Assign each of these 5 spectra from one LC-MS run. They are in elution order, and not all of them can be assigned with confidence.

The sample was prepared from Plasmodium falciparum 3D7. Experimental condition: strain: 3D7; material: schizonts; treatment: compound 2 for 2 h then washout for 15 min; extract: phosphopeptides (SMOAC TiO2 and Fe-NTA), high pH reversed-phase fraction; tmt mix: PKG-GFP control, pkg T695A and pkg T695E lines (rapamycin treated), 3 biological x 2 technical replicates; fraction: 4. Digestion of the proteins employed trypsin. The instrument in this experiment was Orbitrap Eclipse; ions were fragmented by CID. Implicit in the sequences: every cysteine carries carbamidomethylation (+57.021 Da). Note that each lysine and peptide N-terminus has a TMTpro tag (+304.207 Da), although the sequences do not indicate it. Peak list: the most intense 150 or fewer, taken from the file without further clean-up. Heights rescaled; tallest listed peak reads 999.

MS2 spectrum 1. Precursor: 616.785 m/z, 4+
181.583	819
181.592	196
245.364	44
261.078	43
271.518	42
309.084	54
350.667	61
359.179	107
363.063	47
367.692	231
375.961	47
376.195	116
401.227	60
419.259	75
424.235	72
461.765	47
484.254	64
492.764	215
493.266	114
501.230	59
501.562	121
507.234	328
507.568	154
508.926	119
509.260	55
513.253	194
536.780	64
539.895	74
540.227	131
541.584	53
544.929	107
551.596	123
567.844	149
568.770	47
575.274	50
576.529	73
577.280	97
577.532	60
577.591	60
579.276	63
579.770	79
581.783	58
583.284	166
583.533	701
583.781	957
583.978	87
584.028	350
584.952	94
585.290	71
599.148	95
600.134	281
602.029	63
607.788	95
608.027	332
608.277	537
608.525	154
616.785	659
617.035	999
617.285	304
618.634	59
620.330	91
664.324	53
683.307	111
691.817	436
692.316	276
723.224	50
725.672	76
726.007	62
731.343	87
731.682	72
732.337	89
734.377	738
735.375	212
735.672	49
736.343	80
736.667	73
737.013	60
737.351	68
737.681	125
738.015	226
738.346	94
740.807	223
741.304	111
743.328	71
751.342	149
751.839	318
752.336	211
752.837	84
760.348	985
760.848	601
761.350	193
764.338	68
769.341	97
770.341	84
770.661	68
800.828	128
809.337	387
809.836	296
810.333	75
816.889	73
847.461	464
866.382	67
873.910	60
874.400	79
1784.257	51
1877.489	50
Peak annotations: y3+ +SNR at 376.195; y4+ +H at 513.253; y12++ at 740.807; y13++ +H at 809.337; y13+++ at 539.895; y14+++ +I at 577.591; b1+ +N at 419.259; b3+ +SN at 620.330; b4+ +N at 734.377; b5+ +I at 847.461; b6++ +H at 492.764; y12-H3PO4++ at 691.817; y13-H3PO4++ at 760.348; y13-NH3++ at 800.828; y14-H3PO4++ at 816.889; y15-H3PO4++ at 873.910; b6-NH3++ at 484.254; p++++ at 616.785; b6++ isotope at 493.266; y13+++ isotope at 540.227; p++++ isotope at 617.035; p++++ 2nd isotope at 617.285; y12-H3PO4++ isotope at 692.316; b4+ isotope at 735.375; y12++ isotope at 741.304; y13-H3PO4++ isotope at 760.848; y13-H3PO4++ 2nd isotope at 761.350; y13++ isotope at 809.836; y13++ 2nd isotope at 810.333
Rank 1: NSNNIHSNRNSNNT[Phospho]HSNR
Conf.: likely, 70%
Runners-up: NSNNIHSNRNS[Phospho]NNTHSNR (unlikely, 10%)
Same sequence; the site is what is uncertain.

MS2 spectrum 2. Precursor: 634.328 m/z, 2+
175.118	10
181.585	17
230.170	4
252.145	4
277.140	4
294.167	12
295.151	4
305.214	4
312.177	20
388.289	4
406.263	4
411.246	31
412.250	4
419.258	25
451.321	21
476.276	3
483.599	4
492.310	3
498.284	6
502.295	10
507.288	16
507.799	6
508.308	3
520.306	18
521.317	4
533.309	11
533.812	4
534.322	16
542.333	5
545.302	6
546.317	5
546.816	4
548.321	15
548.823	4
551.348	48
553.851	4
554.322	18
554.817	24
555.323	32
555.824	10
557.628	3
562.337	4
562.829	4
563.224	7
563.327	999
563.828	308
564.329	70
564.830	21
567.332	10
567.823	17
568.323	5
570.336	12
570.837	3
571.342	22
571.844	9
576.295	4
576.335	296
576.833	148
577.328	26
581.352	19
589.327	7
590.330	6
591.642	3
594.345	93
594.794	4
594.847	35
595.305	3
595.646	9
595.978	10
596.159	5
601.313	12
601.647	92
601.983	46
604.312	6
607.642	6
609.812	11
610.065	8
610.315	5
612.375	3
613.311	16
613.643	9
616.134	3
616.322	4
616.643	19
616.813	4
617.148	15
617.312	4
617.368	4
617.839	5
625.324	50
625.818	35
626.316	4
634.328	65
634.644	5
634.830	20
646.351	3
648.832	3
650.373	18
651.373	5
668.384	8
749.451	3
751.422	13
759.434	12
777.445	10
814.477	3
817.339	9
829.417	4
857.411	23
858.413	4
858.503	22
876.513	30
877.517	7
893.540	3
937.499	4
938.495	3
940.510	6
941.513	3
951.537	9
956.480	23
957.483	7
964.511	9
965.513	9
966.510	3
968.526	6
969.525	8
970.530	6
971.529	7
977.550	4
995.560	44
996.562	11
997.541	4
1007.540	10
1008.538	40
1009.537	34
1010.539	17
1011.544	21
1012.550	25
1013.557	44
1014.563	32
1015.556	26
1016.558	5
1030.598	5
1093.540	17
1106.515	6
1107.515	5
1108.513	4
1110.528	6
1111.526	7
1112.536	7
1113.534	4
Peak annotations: y1+ +R at 175.118; y2+ +H at 312.177; y3+ +V at 411.246; y5+ +GL at 581.352; b1+ +N at 419.258; b2+ +T at 520.306; b5+ +S[Phospho]GL at 857.411; b6+ +V at 956.480; b7+ +H at 1093.540; y2-H2O+ at 294.167; y2-NH3+ at 295.151; y6-H3PO4+ at 650.373; y7-H3PO4+ at 751.422; b2-H2O+ at 502.295; b3-H3PO4+ at 589.327; b4-H3PO4+ at 646.351; b5-H3PO4+ at 759.434; b6-H3PO4+ at 858.503; b7-H3PO4+ at 995.560; b7-H3PO4++ at 498.284; a2+ at 492.310; a5+ at 829.417; p-H2O++ at 625.324; p++ at 634.328; tag ion at 305.214; y3+ isotope at 412.250; b3-H3PO4+ isotope at 590.330; p++ isotope at 634.830; y6-H3PO4+ isotope at 651.373; b5+ isotope at 858.413; b6+ isotope at 957.483; b7-H3PO4+ isotope at 996.562
Rank 1: NTS[Phospho]GLVHR
Conf.: probable, 90%
Calculated monoisotopic mass: 1266.6406 Da

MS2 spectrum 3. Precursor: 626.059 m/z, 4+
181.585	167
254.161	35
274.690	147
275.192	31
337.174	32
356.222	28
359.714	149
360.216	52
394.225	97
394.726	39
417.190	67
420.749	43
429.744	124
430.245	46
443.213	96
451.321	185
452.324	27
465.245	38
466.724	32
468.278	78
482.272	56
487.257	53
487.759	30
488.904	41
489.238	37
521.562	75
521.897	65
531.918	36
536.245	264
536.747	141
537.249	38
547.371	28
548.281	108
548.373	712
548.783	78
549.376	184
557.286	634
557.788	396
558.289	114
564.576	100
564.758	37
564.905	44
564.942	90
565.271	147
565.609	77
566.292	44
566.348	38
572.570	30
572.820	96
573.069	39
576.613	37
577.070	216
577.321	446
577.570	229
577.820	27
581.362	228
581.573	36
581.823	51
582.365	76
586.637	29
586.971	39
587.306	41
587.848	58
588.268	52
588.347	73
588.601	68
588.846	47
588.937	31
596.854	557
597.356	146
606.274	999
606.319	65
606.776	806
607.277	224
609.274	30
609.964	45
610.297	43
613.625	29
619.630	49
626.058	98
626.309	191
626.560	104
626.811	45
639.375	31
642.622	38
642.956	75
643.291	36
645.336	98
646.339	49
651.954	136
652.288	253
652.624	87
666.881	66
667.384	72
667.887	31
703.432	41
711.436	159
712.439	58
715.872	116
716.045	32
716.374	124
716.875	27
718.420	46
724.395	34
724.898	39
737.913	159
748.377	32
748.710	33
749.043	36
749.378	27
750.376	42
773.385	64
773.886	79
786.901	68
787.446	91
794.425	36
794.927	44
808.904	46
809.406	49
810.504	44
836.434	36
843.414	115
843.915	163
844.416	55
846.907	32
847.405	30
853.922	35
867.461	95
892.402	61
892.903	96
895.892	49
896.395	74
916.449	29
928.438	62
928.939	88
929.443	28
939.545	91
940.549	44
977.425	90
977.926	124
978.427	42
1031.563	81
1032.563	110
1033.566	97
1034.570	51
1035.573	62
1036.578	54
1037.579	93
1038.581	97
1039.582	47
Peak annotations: y1+ +K at 451.321; y2+ +P at 548.373; y2++ at 274.690; y3+ +Y at 711.436; y3++ at 356.222; y4+ +V at 810.504; y5+ +E at 939.545; y7++ +PR at 596.854; y9++ +GT[Phospho] at 715.872; y10++ +D at 773.385; y11++ +A at 808.904; y12++ +S[Phospho] at 892.402; b1+ +Y at 468.278; b2+ +I at 581.362; b3+ +H at 718.420; b3++ at 359.714; b4++ +S[Phospho] at 443.213; b6++ +AD at 536.245; b7++ +G at 564.758; b10+++ +T[Phospho]PR at 521.562; b11+++ +E at 564.576; b12++ +V at 895.892; b13++ +Y at 977.425; b13+++ at 651.954; y7-H2O++ at 587.848; y7-NH3++ at 588.347; y9-H3PO4++ at 666.881; y10-H3PO4++ at 724.395; y12-H3PO4++ at 843.414; b4-H3PO4+ at 787.446; b4-H3PO4++ at 394.225; b5-H3PO4++ at 429.744; b6-H3PO4++ at 487.257; b8-H3PO4++ at 606.274; b12-H3PO4++ at 846.907; b13-H3PO4++ at 928.438; p++++ at 626.058; int PR at 254.161; int PREV at 482.272; int EVYP at 489.238; int REVY at 548.281; int PREVY at 645.336; y2++ isotope at 275.192; b3++ isotope at 360.216; b4-H3PO4++ isotope at 394.726; b5-H3PO4++ isotope at 430.245; y1+ isotope at 452.324; b6-H3PO4++ isotope at 487.759; b10+++ isotope at 521.897; b6++ isotope at 536.747; b6++ 2nd isotope at 537.249; y2+ isotope at 549.376; b11+++ isotope at 564.905; b2+ isotope at 582.365; y7-NH3++ isotope at 588.846; y7++ isotope at 597.356; b8-H3PO4++ isotope at 606.776; b8-H3PO4++ 2nd isotope at 607.277; p++++ isotope at 626.309; p++++ 2nd isotope at 626.560; p++++ 3rd isotope at 626.811; int PREVY isotope at 646.339; b13+++ isotope at 652.288; b13+++ 2nd isotope at 652.624; y9-H3PO4++ isotope at 667.384; y9-H3PO4++ 2nd isotope at 667.887; y3+ isotope at 712.439; y9++ isotope at 716.374; y9++ 2nd isotope at 716.875; y10-H3PO4++ isotope at 724.898; y10++ isotope at 773.886; y11++ isotope at 809.406; y12-H3PO4++ isotope at 843.915; y12-H3PO4++ 2nd isotope at 844.416; b12-H3PO4++ isotope at 847.405; y12++ isotope at 892.903; b12++ isotope at 896.395; b13-H3PO4++ isotope at 928.939; b13-H3PO4++ 2nd isotope at 929.443; y5+ isotope at 940.549; b13++ isotope at 977.926; b13++ 2nd isotope at 978.427
Rank 1: YIHS[Phospho]ADGT[Phospho]PREVYPK
Conf.: confident, 99%
Calculated monoisotopic mass: 2500.2050 Da

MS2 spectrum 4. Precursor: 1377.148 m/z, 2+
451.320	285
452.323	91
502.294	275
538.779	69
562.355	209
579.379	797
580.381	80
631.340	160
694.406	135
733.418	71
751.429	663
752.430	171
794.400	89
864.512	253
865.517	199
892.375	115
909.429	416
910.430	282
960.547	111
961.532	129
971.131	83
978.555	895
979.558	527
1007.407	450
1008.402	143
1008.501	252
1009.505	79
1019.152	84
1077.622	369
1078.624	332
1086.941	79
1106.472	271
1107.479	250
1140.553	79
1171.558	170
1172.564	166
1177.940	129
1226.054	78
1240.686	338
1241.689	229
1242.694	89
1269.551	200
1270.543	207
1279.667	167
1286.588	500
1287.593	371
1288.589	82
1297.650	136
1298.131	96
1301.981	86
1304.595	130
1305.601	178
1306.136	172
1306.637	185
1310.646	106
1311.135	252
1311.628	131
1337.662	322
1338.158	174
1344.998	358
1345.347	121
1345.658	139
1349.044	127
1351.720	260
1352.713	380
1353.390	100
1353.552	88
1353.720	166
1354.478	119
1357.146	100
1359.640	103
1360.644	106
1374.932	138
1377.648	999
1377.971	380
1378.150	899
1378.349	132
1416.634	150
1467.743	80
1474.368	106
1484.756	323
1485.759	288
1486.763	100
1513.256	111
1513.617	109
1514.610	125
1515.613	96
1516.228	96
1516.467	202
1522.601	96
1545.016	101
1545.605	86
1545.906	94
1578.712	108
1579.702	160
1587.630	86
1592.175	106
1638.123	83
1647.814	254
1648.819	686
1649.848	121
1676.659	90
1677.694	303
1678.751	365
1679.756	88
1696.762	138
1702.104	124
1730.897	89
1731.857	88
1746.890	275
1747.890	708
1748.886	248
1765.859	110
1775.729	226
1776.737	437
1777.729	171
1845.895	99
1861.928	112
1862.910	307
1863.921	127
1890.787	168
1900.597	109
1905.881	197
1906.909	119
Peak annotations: y1+ +K at 451.320; y2+ +Q at 579.379; y3+ +D at 694.406; y4+ +G at 751.429; y5+ +L at 864.512; y6+ +N at 978.555; y7+ +V at 1077.622; y8+ +Y at 1240.686; y10+ +DE at 1484.756; y11+ +Y at 1647.814; y12+ +V at 1746.890; y13+ +D at 1861.928; b4+ at 892.375; b5+ +D at 1007.407; b6+ +V at 1106.472; b9+ +YDE at 1513.617; b10+ +Y at 1676.659; b11+ +V at 1775.729; y2-NH3+ at 562.355; y4-H2O+ at 733.418; y6-H2O+ at 960.547; y6-NH3+ at 961.532; y9-H2O+ at 1351.720; y9-NH3+ at 1352.713; y10-NH3+ at 1467.743; b2-H3PO4+ at 502.294; b3-H3PO4+ at 631.340; b4-H3PO4+ at 794.400; b5-H3PO4+ at 909.429; b6-H3PO4+ at 1008.501; b7-H3PO4+ at 1171.558; b8-H3PO4+ at 1286.588; y1+ isotope at 452.323; y2+ isotope at 580.381; y4+ isotope at 752.430; y5+ isotope at 865.517; b5-H3PO4+ isotope at 910.430; y6+ isotope at 979.558; b5+ isotope at 1008.402; b6-H3PO4+ isotope at 1009.505; y7+ isotope at 1078.624; b6+ isotope at 1107.479; b7-H3PO4+ isotope at 1172.564; y8+ isotope at 1241.689; y8+ 2nd isotope at 1242.694; b8-H3PO4+ isotope at 1287.593; b8-H3PO4+ 2nd isotope at 1288.589; y9-NH3+ isotope at 1353.720; y10+ isotope at 1485.759; y10+ 2nd isotope at 1486.763; b9+ isotope at 1514.610; b9+ 2nd isotope at 1515.613; b11+ isotope at 1776.737; b11+ 2nd isotope at 1777.729
Rank 1: NT[Phospho]EYDVYDEYVNLGDQK
Conf.: confident, 99%
Calculated monoisotopic mass: 2752.2766 Da

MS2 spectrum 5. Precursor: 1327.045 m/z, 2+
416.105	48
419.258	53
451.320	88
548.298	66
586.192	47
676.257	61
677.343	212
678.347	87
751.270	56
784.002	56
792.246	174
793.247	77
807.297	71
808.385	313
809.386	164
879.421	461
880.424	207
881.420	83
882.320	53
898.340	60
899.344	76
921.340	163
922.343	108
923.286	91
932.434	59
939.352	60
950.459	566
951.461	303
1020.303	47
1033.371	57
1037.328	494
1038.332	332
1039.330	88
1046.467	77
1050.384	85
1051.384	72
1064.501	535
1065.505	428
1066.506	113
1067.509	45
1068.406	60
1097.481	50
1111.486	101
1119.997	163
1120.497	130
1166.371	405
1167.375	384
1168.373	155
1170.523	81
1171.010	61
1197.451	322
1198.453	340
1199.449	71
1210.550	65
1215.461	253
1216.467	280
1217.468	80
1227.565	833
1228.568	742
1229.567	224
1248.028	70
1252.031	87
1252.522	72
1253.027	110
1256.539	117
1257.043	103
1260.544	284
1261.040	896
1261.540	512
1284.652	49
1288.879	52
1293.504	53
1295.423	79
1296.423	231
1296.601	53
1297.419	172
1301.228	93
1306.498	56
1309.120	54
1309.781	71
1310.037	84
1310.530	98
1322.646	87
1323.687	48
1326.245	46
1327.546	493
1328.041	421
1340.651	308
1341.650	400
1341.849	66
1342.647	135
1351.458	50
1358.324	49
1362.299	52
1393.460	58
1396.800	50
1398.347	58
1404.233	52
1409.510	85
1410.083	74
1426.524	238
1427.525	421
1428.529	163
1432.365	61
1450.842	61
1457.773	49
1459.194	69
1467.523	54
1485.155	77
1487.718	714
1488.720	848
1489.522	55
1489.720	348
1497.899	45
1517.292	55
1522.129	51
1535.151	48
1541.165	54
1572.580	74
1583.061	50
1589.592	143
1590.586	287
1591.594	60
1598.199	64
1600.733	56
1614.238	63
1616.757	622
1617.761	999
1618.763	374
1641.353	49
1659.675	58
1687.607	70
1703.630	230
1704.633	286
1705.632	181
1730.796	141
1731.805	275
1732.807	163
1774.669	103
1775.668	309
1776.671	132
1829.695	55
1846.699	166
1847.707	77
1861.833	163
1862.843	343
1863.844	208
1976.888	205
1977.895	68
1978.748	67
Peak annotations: y3+ +TS[Phospho]E at 416.105; y6+ +NDF at 792.246; y7+ +M at 923.286; y8+ +N at 1037.328; y9+ +E at 1166.371; y11+ +LF at 1426.524; y12+ +Y at 1589.592; y13+ +N at 1703.630; y14+ +A at 1774.669; b1+ +N at 419.258; b2+ +E at 548.298; b3+ +E at 677.343; b4+ +M at 808.385; b5+ +A at 879.421; b6+ +A at 950.459; b7+ +N at 1064.501; b8+ +Y at 1227.565; b9+ +L at 1340.651; b10+ +F at 1487.718; b11+ +E at 1616.757; b12+ +N at 1730.796; b13+ +M at 1861.833; y8-H3PO4+ at 939.352; y8-NH3+ at 1020.303; y10-H3PO4+ at 1215.461; y10-H2O+ at 1295.423; y10-NH3+ at 1296.423; y11-NH3+ at 1409.510; b9-H2O+ at 1322.646; b3+ isotope at 678.347; y6+ isotope at 793.247; b4+ isotope at 809.386; b5+ isotope at 880.424; b5+ 2nd isotope at 881.420; b6+ isotope at 951.461; y8+ isotope at 1038.332; y8+ 2nd isotope at 1039.330; b7+ isotope at 1065.505; b7+ 2nd isotope at 1066.506; b7+ 3rd isotope at 1067.509; y9+ isotope at 1167.375; y9+ 2nd isotope at 1168.373; y10-H3PO4+ isotope at 1216.467; y10-H3PO4+ 2nd isotope at 1217.468; b8+ isotope at 1228.568; b8+ 2nd isotope at 1229.567; y10-NH3+ isotope at 1297.419; b9+ isotope at 1341.650; b9+ 2nd isotope at 1342.647; b10+ isotope at 1488.720; b10+ 2nd isotope at 1489.720; b11+ isotope at 1617.761; b11+ 2nd isotope at 1618.763; y13+ isotope at 1704.633; y13+ 2nd isotope at 1705.632; b12+ isotope at 1731.805; b12+ 2nd isotope at 1732.807; b13+ isotope at 1862.843; b13+ 2nd isotope at 1863.844
Rank 1: NEEMAANYLFENMNDFTS[Phospho]E
Conf.: possible, 55%
Runners-up: NEEMAANYLFENMNDFT[Phospho]SE (possible, 45%)
Same sequence; the site is what is uncertain.